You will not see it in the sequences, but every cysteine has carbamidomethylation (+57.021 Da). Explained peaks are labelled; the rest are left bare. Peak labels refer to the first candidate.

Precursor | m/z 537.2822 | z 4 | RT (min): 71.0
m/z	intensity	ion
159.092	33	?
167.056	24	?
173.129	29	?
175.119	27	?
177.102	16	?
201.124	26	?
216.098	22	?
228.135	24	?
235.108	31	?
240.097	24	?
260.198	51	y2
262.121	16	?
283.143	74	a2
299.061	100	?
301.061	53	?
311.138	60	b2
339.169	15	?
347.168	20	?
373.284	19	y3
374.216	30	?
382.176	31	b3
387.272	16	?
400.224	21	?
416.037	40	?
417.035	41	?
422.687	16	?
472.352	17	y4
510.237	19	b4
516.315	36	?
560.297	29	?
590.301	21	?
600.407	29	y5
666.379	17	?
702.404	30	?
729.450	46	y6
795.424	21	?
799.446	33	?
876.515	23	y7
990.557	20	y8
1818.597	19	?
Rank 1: YFAQVGFSQQNFEQVILK [high, 99%]
Modifications: none; Formula: C101H148N24O28; Calculated mass: 2145.0895 Da; Intensity explained: 32%; Backbone bonds with an ion: 10 of 17; Precursor neutral mass: 2145.100 Da; Order not shown by the fragments: Y1-F2, V5-Q10, L17-K18

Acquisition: Proteolysis was carried out with trypsin. Which fragmentation method? HCD.